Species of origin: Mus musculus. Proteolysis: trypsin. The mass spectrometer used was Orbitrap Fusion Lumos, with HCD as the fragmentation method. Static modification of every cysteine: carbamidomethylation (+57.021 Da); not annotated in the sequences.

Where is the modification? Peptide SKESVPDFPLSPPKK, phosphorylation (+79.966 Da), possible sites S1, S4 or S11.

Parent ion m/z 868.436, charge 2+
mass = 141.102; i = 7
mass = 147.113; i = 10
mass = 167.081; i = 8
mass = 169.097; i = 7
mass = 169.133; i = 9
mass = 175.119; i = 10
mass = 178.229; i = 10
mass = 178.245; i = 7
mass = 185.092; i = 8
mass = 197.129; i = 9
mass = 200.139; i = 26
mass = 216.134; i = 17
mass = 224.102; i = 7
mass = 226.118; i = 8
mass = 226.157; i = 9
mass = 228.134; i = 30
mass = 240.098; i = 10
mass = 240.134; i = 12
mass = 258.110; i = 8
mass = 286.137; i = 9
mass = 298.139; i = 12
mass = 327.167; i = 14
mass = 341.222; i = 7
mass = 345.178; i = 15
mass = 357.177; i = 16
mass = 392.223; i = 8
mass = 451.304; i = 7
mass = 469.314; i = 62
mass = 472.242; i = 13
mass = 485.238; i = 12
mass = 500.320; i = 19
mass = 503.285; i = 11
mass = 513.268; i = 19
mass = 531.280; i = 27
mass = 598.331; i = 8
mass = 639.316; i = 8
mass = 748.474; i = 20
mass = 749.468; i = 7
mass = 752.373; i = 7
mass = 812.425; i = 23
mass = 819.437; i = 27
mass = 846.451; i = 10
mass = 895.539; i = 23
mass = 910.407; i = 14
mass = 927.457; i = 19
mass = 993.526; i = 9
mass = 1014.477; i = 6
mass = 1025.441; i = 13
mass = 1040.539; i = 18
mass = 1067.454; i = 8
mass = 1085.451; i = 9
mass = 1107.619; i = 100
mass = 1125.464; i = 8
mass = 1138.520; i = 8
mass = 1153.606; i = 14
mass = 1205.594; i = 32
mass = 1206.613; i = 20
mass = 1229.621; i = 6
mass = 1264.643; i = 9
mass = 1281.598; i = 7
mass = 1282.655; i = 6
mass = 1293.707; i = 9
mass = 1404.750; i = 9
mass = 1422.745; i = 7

Ion evidence (b5 at 531.280, y7 at 846.451 and y10 at 1205.594) fits S11, not S4. Supporting ion data: b2 at 216.134, b5 at 531.280 and y10 at 1205.594. Fit: S11, not S1. The answer is S11, corresponding to SKESVPDFPLS(ph)PPKK.

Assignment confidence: 0.99
Ions assigned: y1 147.113, y4 469.314, y7 846.451, y8 993.526, y10 1205.594, b2 216.134, b3 345.178, b5 531.280, y4-H2O 451.304, y7-H3PO4 748.474, y8-H3PO4 895.539, y10-H3PO4 1107.619, b3-H2O 327.167, b5-H2O 513.268, b9-H2O++ 485.238, a5 503.285, int. VP-CO 169.133, int. VP 197.129, int. PK 226.157